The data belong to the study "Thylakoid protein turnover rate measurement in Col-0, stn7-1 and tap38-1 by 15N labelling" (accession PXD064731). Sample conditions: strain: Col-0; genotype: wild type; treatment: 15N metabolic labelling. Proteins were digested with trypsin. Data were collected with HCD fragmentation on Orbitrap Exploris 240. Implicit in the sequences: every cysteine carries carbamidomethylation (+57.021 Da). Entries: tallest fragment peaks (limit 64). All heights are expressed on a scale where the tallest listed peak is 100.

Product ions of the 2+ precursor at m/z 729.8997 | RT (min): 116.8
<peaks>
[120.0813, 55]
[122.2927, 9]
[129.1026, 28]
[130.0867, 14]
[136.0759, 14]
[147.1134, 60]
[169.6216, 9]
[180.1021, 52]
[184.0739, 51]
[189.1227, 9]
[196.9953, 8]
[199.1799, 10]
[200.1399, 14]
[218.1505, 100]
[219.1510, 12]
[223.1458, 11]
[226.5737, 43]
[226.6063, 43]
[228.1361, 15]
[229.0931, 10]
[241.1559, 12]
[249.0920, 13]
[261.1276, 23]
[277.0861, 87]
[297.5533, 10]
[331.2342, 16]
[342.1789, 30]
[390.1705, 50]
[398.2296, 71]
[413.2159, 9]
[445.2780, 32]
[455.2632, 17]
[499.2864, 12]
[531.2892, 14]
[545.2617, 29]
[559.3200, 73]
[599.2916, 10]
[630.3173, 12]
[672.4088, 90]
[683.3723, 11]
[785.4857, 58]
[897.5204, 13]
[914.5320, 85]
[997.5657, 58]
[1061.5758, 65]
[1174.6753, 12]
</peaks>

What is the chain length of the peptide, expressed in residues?
Residues: 13.

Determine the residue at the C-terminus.
K (lysine).

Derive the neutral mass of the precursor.
M = (m/z − 1.00728) × 2 = 1457.785 Da.

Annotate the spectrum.
147.1134 = y1 +K; 218.1505 = y2 +A; 331.2342 = y3 +I; 445.2780 = y4 +N; 672.4088 = y6 +AR; 785.4857 = y7 +I; 914.5320 = y8 +E; 545.2617 = b5; 129.1026 = y1-18; 130.0867 = y1-17; 200.1399 = y2-18; 897.5204 = y8-17

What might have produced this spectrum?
{"QLSSEEIARNIAK": "99%"}

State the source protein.
tRNA (guanine(10)-N(2))-methyltransferase (At3g26410, A0A5S9XFT6), residues 54 to 66; it is shared, with other genes numbering 1.